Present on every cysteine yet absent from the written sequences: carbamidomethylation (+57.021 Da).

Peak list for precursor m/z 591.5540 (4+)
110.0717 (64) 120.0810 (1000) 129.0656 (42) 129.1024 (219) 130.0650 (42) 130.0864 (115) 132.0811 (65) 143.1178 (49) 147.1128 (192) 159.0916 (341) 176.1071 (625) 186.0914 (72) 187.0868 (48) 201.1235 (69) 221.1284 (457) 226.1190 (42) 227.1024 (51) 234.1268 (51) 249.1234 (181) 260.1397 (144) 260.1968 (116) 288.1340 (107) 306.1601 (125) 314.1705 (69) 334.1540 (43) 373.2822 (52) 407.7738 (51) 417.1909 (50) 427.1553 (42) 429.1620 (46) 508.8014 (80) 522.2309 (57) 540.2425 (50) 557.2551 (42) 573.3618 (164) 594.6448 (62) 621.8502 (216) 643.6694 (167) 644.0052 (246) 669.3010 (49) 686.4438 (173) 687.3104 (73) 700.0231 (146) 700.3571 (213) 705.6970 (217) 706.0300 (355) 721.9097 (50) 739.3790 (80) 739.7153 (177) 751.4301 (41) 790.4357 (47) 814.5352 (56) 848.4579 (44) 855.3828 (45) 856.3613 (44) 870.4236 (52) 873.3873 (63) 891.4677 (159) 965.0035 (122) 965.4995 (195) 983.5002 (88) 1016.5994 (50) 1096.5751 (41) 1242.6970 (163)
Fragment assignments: 147.1128 [y1] | 260.1968 [y2] | 373.2822 [y3] | 573.3618 [y5] | 686.4438 [y6] | 814.5352 [y7] | 407.7738 [y7++] | 1016.5994 [y9] | 508.8014 [y9++] | 1242.6970 [y11] | 621.8502 [y11++] | 721.9097 [y13++] | 790.4357 [y14++] | 891.4677 [y16++] | 594.6448 [y16+++] | 965.0035 [y17++] | 643.6694 [y17+++] | 705.6970 [y18+++] | 739.3790 [y19+++] | 249.1234 [b2] | 669.3010 [b5] | 129.1024 [y1-H2O] | 130.0864 [y1-NH3] | 417.1909 [b3-H2O] | 221.1284 [a2] | 201.1235 [internal SL] | 227.1024 [internal PE] | 260.1397 [internal TW-CO] | 288.1340 [internal TW] | 306.1601 [internal WF-CO] | 314.1705 [internal IAE] | 334.1540 [internal WF] | 427.1553 [internal SDHS] | 429.1620 [internal PESD] | 522.2309 [internal TWFS] | 557.2551 [internal PESDK] | 110.0717 [imm H] | 120.0810 [imm F] | 159.0916 [imm W] | 644.0052 [y17+++ iso1] | 706.0300 [y18+++ iso1] | 739.7153 [y19+++ iso1] | 965.4995 [y17++ iso1]
Suggested sequence: FTWFSDHSLPESDKIAEIIK
Conf.: high, 99%
Next best: none found
Mods: none; Calculated mass: 2362.1845 Da; Error: +1.0 ppm; Intensity explained: 77%; Cleavages seen: 15 of 19; Source protein: Testis-specific Y-encoded-like protein 1 (TSPYL1, Q9H0U9); Order not shown by the fragments: S8-L9, P10-E11, S12-D13, A16-E17

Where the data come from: Sample from Homo sapiens. Fragmentation was carried out by HCD.